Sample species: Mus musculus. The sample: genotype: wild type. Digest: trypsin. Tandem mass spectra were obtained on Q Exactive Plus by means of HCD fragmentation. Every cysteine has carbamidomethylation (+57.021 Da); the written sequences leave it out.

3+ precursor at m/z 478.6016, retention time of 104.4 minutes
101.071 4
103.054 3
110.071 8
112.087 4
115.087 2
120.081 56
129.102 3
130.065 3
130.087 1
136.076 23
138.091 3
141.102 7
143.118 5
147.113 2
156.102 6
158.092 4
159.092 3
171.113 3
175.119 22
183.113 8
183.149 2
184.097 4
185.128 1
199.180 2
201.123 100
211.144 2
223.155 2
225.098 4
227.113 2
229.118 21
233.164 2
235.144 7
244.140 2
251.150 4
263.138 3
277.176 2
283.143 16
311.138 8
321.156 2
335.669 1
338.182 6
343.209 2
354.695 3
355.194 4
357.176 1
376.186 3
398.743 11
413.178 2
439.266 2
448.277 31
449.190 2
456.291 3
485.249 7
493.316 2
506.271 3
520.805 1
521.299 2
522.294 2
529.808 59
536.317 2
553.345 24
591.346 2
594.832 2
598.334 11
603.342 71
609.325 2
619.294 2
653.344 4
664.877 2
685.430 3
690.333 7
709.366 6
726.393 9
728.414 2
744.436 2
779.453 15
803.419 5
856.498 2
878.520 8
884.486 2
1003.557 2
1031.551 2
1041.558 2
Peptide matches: {"DLFYVSRPPLAR": "99%"}
Mass error: +0.2 ppm; Intensity explained: 74%; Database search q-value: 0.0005; Protein match: Ras/Rap GTPase-activating protein SynGAP (Syngap1, F6SEU4); Order taken from the database: D1-L2, S6-R7, P9-A11
Matched peaks: 112.087 immonium R-NH3, 120.081 immonium F, 136.076 immonium Y, 158.092 y1-NH3, 175.119 y1, 183.149 int(PL-CO), 185.128 int(LA), 201.123 a2, 211.144 int(PL), 229.118 b2, 235.144 int(YV-CO), 244.140 int(SR), 263.138 int(YV), 277.176 y5++, 283.143 int(FY-CO), 311.138 int(FY), 343.209 int(VSR), 376.186 b3, 398.743 y7++, 439.266 y4-NH3, 448.277 y8++, 456.291 y4, 506.271 int(YVSR), 520.805 y9-H2O++, 521.299 y9-NH3++, 529.808 y9++, 536.317 y5-NH3, 553.345 y5, 603.342 y10++, 779.453 y7-NH3, 878.520 y8-NH3